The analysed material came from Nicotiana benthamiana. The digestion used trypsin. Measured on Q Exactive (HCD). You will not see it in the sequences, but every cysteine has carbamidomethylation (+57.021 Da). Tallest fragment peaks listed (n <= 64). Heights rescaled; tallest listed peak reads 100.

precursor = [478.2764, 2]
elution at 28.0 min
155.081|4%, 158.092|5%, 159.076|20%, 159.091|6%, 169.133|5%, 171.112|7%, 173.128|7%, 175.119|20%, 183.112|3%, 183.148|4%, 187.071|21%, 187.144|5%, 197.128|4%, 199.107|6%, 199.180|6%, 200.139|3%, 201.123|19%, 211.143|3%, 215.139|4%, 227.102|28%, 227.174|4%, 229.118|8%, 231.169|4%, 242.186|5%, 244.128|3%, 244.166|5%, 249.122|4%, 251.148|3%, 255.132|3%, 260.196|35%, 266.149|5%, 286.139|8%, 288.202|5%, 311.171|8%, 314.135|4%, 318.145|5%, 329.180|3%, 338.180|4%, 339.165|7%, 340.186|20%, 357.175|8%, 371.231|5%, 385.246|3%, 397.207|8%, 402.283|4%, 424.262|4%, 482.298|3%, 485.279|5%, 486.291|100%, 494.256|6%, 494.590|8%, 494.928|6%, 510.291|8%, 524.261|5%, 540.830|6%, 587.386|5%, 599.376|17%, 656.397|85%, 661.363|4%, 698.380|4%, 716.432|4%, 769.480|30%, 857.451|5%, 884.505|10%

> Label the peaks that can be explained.
260.196: y2 | 486.291: y4 | 599.376: y5 | 656.397: y6 | 769.480: y7 | 385.246: y7(2+) | 884.505: y8 | 187.071: b2 | 357.175: b4 | 242.186: y2-H2O | 371.231: y3-H2O | 339.165: b4-H2O | 159.076: a2 | 329.180: a4 | 171.112: int(LG) | 183.148: int(LP-CO) | 199.107: int(PE-CO) | 201.123: int(DL-CO) | 211.143: int(LP) | 227.102: int(PE) | 229.118: int(DL) | 286.139: int(DLG) | 340.186: int(LPE) | 397.207: int(GLPE)

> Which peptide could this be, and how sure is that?
ADLGLPELK
Posterior probability: 99%
Competing matches: -

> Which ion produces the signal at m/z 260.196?
Ion: y2. m/z: 260.196. Corresponds to the last 2 residues (LK), charge 1+.

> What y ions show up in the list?
y2, y4, y5, y6, y7 and y8.

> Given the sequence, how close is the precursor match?
-0.4 ppm, based on a calculated m/z of 478.2766.